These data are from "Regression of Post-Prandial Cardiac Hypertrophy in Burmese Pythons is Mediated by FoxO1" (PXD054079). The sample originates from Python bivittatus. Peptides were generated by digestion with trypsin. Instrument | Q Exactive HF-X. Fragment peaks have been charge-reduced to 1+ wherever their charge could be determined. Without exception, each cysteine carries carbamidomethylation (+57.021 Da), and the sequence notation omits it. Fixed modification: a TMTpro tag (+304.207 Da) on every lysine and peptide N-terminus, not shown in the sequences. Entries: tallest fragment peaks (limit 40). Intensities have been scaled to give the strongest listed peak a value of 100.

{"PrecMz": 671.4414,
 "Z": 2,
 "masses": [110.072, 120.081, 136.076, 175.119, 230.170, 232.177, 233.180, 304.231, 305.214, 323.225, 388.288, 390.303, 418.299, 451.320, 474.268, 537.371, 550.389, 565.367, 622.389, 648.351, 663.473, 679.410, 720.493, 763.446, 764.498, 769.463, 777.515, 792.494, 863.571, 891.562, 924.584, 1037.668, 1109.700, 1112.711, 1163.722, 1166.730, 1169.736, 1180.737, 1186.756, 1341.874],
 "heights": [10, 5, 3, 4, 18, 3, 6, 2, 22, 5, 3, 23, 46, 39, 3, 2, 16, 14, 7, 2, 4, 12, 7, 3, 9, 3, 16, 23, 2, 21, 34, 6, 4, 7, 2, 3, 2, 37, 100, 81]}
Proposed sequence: IFGGLVK (confidence 99%)
Formula: C52[13C]14H110N10[15N]4O14 | Theoretical neutral mass: 1340.8677 Da | Mass error: +0.4 ppm | Explained intensity: 63% | Cleavages seen: 6 of 6 | From protein: Anion exchange protein (SLC4A1, A0A9F2NQB5) | Location: 397-403 | Protein's organism: Python bivittatus | Neutral mass: 1340.868 Da | Residues the ladder does not order: none
Peaks accounted for:
  1341.874 precursor
  418.299 b1
  451.320 y1
  924.584 y6
  390.303 a1
  792.494 b5
  305.214 cleaved tag
  891.562 b6
  777.515 y5
  550.389 y2
  565.367 b2
  679.410 b4
  764.498 a5
  622.389 b3
  720.493 y4
  120.081 imm F
  663.473 y3
  863.571 a6
  537.371 a2